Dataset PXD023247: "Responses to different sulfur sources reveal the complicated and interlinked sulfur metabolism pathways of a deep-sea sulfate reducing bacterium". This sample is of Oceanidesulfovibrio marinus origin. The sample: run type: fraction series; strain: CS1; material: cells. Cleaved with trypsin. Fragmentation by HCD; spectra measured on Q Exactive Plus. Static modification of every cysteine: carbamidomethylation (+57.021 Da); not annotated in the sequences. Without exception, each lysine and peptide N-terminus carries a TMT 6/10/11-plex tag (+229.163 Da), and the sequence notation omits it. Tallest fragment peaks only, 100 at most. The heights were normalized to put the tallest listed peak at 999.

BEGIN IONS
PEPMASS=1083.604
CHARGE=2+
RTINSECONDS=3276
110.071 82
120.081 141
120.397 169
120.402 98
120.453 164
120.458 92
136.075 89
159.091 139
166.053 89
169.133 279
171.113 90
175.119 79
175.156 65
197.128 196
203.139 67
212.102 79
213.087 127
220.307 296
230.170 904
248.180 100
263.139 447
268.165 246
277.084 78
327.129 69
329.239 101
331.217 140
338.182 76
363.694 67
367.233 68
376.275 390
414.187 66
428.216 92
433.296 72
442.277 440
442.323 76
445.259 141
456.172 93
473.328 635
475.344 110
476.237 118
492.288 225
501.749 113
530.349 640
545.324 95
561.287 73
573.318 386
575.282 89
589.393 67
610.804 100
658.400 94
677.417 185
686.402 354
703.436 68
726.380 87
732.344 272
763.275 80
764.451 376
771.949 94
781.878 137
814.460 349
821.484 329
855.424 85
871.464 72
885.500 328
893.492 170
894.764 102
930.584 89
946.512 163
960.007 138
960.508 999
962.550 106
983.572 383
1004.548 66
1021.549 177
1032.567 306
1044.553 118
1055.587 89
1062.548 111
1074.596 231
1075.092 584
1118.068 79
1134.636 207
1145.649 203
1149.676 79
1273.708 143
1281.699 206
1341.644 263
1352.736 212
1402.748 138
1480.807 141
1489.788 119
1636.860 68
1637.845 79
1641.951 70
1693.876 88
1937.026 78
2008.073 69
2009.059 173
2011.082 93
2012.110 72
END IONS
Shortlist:
  TNQLQAFLQESFGPK [very high, 99%]
Modifications: only the fixed ones | Molecular formula: C93[13C]8H158N22[15N]2O28 | Theoretical neutral mass: 2165.1886 Da | Matched intensity: 45% | Backbone bonds with an ion: 14 of 14 | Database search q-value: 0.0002 | Neutral mass: 2165.193 Da | Residues whose order the peaks leave open: none
Ions assigned:
- y1, 376.275
- y2, 473.328
- y3, 530.349
- y4, 677.417
- y5, 764.451
- y6, 893.492
- y7, 1021.549
- y8, 1134.636
- y9, 1281.699
- y10, 1352.736
- y11, 1480.807
- b1, 331.217
- b2, 445.259
- b3, 573.318
- b4, 686.402
- b5, 814.460
- b6, 885.500
- b7, 1032.567
- b8, 1145.649
- b9, 1273.708
- b10, 1402.748
- b11, 1489.788
- b12, 1636.860
- b13, 1693.876
- a3, 545.324
- parent-H2O++, 1074.596
- parent-NH3++, 1075.092
- imm. F, 120.081
- whole tag, 230.170